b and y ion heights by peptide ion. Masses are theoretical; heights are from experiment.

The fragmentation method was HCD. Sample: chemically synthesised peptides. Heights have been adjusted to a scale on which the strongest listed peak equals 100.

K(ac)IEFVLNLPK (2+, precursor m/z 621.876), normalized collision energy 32
147.113   11 y1
244.166   82 y2
284.197   47 b2
357.250   16 y3
413.239   23 b3
471.293   13 y4
560.308   7 b4
584.377   21 y5
659.376   11 b5
683.445   17 y6
772.460   2 b6
830.513   30 y7
886.503   4 b7
959.556   100 y8
999.587   6 b8
1072.640   14 y9

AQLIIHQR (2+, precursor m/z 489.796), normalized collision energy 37
175.119   22 y1
200.103   100 b2
277.164   3 y4(2+)
303.178   15 y2
313.187   22 b3
333.706   2 y5(2+)
390.248   2 y6(2+)
426.271   2 b4
440.236   41 y3
553.320   63 y4
666.405   53 y5
779.489   67 y6

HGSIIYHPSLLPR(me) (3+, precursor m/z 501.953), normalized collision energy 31
189.135   3 y1
195.088   10 b2
282.120   6 b3
286.187   6 y2
348.724   33 y6(2+)
395.204   8 b4
399.271   6 y3
404.709   10 b7(2+)
417.253   7 y7(2+)
496.751   3 b9(2+)
498.785   2 y8(2+)
508.288   22 b5
512.355   14 y4
555.327   2 y9(2+)
599.388   33 y5
609.835   1 b11(2+)
611.869   1 y10(2+)
655.385   3 y11(2+)
671.351   45 b6
683.896   11 y12(2+)
696.440   100 y6
808.410   9 b7
833.499   8 y7
996.562   4 y8

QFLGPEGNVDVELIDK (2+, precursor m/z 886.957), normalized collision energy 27
147.113   16 y1
262.140   63 y2
276.134   100 b2
375.224   35 y3
389.218   89 b3
446.240   23 b4
488.308   29 y4
543.293   2 b5
617.350   26 y5
664.341   86 y12(2+)
672.335   4 b6
692.851   64 y13(2+)
716.419   19 y6
729.357   2 b7
749.393   47 y14(2+)
822.928   6 y15(2+)
831.446   33 y7
843.400   2 b8
930.514   17 y8
942.468   2 b9
1044.557   13 y9
1101.579   42 y10
1156.563   2 b11
1230.621   8 y11
1285.606   2 b12
1327.674   45 y12
1384.695   71 y13
1398.690   2 b13
1497.780   25 y14
1511.774   1 b14

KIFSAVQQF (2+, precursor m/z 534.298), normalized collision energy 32
166.086   61 y1
242.186   5 b2
294.145   27 y2
323.700   6 b6(2+)
387.729   6 b7(2+)
389.255   14 b3
422.203   4 y3
451.758   2 b8(2+)
476.287   6 b4
521.272   1 y4
547.324   75 b5
646.392   100 b6
774.451   47 b7
902.509   16 b8

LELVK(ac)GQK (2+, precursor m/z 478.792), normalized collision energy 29
147.113   13 y1
243.134   60 b2
275.171   2 y2
301.187   1 y5(2+)
332.193   16 y3
356.218   10 b3
357.729   10 y6(2+)
422.250   1 y7(2+)
502.298   36 y4
601.367   36 y5
714.451   100 y6
843.493   29 y7

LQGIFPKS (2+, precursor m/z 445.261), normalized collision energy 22
242.150   59 b2
299.171   13 b3
388.719   18 y7(2+)
412.255   10 b4
478.266   69 y4
591.350   5 y5
648.372   100 y6
776.430   4 y7

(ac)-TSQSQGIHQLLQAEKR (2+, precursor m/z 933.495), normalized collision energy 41
175.119   100 y1
303.214   84 y2
359.156   21 b3
432.257   10 y3
446.188   17 b4
503.294   27 y4
561.823   9 y9(2+)
631.352   18 y5
744.436   35 y6
857.520   50 y7
881.411   6 b8
985.579   54 y8
1009.470   11 b9
1122.638   51 y9
1235.722   9 y10
1292.743   27 y11

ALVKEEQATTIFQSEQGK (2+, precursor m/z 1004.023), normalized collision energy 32
147.113   10 y1
185.128   51 b2
204.134   29 y2
284.197   21 b3
332.193   36 y3
412.292   11 b4
461.235   18 y4
541.334   37 b5
548.267   63 y5
670.377   28 b6
676.326   35 y6
798.436   17 b7
823.394   100 y7
862.429   66 y15(2+)
869.473   19 b8
911.963   26 y16(2+)
936.479   30 y8
970.520   13 b9
1037.526   44 y9
1071.568   10 b10
1138.574   51 y10
1184.652   15 b11
1209.611   57 y11
1337.670   25 y12
1466.712   33 y13
1595.755   35 y14

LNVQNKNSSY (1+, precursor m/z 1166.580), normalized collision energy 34
228.134   100 b2
269.113   2 y2
327.203   34 b3
455.261   10 b4
569.304   10 b5
598.283   22 y5
697.399   7 b6
712.326   12 y6
811.442   10 b7
840.385   3 y7
939.453   3 y8